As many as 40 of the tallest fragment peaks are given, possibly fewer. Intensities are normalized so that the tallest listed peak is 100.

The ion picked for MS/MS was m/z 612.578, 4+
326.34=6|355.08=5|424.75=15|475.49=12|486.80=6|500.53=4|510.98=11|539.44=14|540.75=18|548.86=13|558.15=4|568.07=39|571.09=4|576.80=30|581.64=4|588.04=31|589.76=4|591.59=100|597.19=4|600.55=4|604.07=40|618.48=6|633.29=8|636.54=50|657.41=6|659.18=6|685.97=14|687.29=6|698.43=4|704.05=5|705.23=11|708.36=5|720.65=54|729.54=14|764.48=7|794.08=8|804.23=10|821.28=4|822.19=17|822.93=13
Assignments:
424.75	y9 3+
539.44	b9 2+ or y7 2+
548.86	y13 3+
568.07	y8 2+
576.80	b13 3+
636.54	y9 2+
657.41	b11 2+
685.97	y10 2+ or b12 2+
687.29	b5-H2O
705.23	b5
729.54	y11 2+
794.08	y12 2+
804.23	b6
822.19	y13 2+
Assignment: [+229.1629]-SEGDSVGESVHGK[+229.1629]PSVVYR
Confidence in the match: near certain
Formula: C100[13C]8H173N27[15N]2O35
Bonds covered: 7 of 18
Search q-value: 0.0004
Species: Homo sapiens
Observed mass: 2446.283 Da

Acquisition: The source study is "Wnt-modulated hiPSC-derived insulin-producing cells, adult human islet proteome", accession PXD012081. Species of origin: Homo sapiens. Conditions of this sample: run type: fraction series; material: hiPSC-derived pancreatic endocrine cells and adult pancreatic islets (mixed in TMT pool); extract: basic pH reversed-phase peptide fraction. Proteolysis: trypsin. These are CID spectra acquired on Orbitrap Fusion. Low-resolution MS/MS; allow 0.5 m/z on fragment masses.